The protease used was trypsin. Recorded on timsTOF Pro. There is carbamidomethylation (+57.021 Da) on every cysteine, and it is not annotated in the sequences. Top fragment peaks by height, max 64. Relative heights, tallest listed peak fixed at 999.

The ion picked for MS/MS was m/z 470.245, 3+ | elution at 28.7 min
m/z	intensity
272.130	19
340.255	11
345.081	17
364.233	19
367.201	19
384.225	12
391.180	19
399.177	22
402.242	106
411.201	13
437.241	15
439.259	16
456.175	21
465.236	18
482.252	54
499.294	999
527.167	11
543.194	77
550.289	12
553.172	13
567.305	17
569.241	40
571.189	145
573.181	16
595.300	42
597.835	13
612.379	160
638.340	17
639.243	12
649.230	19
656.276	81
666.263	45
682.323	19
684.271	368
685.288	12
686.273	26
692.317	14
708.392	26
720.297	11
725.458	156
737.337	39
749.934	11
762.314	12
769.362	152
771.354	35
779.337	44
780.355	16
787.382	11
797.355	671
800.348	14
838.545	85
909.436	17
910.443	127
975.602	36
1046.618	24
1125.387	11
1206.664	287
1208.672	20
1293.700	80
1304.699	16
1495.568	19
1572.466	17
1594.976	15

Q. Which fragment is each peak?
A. 402.242 = y3; 499.294 = y4; 612.379 = y5; 725.458 = y6; 838.545 = y7; 975.602 = y8; 1206.664 = y10; 1293.700 = y11; 571.189 = b5; 684.271 = b6; 797.355 = b7; 399.177 = b7^2+; 910.443 = b8; 272.130 = y2-17; 345.081 = b3-18; 553.172 = b5-18; 666.263 = b6-18; 779.337 = b7-18; 543.194 = a5; 656.276 = a6; 769.362 = a7; 340.255 = int LLI; 364.233 = int HLL

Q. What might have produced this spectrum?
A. DSCAHLLIPLNR
Probability: 99%

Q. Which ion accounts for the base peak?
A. The ion at m/z 499.294 is y4, corresponding to the last 4 residues (PLNR), charge 1+.